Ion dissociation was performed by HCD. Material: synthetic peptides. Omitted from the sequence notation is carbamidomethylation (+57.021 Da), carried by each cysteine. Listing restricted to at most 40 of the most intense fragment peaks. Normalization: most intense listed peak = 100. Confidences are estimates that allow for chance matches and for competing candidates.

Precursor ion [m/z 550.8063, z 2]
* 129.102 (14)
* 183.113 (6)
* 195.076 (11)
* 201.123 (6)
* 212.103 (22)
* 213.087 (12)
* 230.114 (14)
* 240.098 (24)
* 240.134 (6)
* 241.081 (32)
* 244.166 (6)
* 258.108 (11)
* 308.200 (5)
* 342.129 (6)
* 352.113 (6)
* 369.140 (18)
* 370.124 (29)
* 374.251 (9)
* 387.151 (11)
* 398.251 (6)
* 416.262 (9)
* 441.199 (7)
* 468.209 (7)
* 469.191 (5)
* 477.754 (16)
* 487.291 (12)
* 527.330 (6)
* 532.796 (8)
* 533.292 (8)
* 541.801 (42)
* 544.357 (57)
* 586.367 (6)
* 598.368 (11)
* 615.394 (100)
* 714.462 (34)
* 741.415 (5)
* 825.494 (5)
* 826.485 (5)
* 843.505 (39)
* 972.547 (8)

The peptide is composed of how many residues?
Number of residues: 10.

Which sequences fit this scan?
QEEVAGIRAK
How sure: 99%

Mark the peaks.
129.102,y1-H2O
201.123,y2-NH3
230.114,a2
240.098,b2-H2O
241.081,b2-NH3
258.108,b2
308.200,y6 2+
369.140,b3-H2O
370.124,b3-NH3
374.251,y3
387.151,b3
398.251,internal AGIR
468.209,b4-H2O
469.191,b4-NH3
477.754,b9 2+
527.330,y5-NH3
541.801,p-H2O 2+
544.357,y5
598.368,y6-NH3
615.394,y6
714.462,y7
825.494,y8-H2O
826.485,y8-NH3
843.505,y8
972.547,y9

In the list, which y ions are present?
y3, y5, y6, y7, y8 and y9.

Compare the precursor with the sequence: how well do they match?
m/z calculated: 550.8066. Resulting error: -0.5 ppm.